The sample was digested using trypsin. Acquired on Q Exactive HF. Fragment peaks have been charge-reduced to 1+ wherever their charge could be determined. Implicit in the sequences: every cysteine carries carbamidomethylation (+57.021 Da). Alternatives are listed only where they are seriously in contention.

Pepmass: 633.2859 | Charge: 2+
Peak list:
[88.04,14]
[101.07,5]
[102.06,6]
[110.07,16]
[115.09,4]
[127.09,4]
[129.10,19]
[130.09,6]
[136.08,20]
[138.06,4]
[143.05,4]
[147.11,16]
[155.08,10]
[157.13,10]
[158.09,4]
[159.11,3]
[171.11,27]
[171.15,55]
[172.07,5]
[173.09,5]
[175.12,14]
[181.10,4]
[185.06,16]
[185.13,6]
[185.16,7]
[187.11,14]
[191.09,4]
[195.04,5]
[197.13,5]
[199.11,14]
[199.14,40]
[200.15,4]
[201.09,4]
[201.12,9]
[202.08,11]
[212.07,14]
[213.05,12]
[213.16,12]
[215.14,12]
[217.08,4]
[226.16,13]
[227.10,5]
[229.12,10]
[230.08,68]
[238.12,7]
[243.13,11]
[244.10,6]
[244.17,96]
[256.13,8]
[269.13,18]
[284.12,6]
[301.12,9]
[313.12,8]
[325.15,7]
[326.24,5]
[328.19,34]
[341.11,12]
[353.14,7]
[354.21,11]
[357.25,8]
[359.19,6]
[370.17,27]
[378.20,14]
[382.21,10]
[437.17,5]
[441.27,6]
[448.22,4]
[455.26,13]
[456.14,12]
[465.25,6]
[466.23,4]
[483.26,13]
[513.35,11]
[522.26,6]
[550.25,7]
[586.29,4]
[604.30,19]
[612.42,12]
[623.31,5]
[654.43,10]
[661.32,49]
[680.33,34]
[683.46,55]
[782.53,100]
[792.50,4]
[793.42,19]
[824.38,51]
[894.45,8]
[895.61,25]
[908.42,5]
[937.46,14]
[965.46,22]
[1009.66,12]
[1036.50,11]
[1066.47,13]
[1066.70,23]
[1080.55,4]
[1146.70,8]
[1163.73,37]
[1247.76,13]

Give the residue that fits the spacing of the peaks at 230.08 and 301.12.
Spacing 71.04 -> alanine (A), residue mass 71.04.

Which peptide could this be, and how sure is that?
DNAGDLGTYDPK
Conf.: 0.99

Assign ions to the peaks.
88.04: a1; 129.10: y1-H2O; 130.09: y1-NH3; 136.08: immonium Y; 147.11: y1; 202.08: a2; 212.07: b2-H2O; 213.05: b2-NH3; 226.16: y2-H2O; 230.08: b2; 244.10: AGD internal; 244.17: y2; 301.12: b3; 341.11: b4-NH3; 359.19: y3; 437.17: GTYD internal; 456.14: b5-NH3; 522.26: y4; 623.31: y5; 680.33: y6; 793.42: y7; 965.46: y9; 1036.50: y10

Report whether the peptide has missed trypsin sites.
None.

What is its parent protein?
Monoacyl phosphatidylinositol tetramannoside-binding protein LpqW (SRIMR7_23100, A0ABY3Z419), residues 371 to 382.

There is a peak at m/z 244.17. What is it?
The peak at m/z 244.17 is the ion y2, which here means the last 2 residues (PK), charge 1+.

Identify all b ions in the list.
b2 and b3.